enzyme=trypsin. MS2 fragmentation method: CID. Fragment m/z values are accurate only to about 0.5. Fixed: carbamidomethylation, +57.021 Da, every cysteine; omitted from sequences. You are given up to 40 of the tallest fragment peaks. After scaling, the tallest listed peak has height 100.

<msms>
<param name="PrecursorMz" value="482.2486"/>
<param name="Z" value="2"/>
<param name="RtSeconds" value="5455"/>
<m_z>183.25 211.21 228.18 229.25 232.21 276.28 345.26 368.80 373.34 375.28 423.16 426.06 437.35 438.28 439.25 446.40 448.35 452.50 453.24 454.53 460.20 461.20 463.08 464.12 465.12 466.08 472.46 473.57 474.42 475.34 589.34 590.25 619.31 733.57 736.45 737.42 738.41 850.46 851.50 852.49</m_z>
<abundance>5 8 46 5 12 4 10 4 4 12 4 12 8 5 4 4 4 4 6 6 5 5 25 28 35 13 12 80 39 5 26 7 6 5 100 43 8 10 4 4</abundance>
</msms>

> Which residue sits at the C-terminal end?
It is arginine (R).

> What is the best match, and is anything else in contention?
INFDELGR, probability 99%

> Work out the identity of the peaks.
232.21 is y2; 345.26 is y3; 589.34 is y5; 736.45 is y6; 368.80 is y6(2+); 850.46 is y7; 426.06 is y7(2+); 228.18 is b2; 375.28 is b3; 619.31 is b5; 211.21 is b2-NH3; 473.57 is prec-H2O(2+); 590.25 is y5 M+1; 737.42 is y6 M+1; 851.50 is y7 M+1

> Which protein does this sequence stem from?
VWFD domain-containing protein (A0A516EZ38), residues 37 to 44.

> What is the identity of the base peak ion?
m/z 736.45 is due to y6, that is, the last 6 residues (FDELGR), charge 1+.

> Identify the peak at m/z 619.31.
It is b5 at m/z 619.31: the first 5 residues (INFDE), charge 1+.